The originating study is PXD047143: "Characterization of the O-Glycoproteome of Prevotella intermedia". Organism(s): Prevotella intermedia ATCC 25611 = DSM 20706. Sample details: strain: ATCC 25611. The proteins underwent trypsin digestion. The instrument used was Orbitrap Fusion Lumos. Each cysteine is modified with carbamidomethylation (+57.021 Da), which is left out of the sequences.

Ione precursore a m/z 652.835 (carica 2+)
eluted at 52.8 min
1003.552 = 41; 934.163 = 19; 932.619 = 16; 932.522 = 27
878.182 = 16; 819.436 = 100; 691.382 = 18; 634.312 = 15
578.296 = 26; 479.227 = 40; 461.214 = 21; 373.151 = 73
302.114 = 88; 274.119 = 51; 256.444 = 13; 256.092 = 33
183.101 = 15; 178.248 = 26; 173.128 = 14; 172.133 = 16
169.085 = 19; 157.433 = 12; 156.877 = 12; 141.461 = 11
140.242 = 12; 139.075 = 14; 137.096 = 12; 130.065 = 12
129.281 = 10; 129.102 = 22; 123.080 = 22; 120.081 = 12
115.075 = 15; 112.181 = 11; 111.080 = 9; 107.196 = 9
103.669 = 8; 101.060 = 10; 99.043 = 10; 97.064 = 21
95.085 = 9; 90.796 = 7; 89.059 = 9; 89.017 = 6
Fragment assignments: 129.102 y1-H2O; 274.119 a2; 302.114 b2; 373.151 b3; 461.214 y4-H2O; 479.227 y4; 578.296 y5; 691.382 y6; 819.436 y8; 932.522 y9; 1003.552 y10
Ranking:
1. DWAIGAIVGW[Dioxidation]GK (fairly high, 85%)
2. anything else (very low, 15%)
Modifications: dioxidation on W10; Formula: C61H89N15O17; Monoisotopic mass: 1303.6561 Da; Explained intensity: 53%; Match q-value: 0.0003; Measured neutral mass: 1303.655 Da; Order taken from the database: D1-W2, G5-A6, G9-K12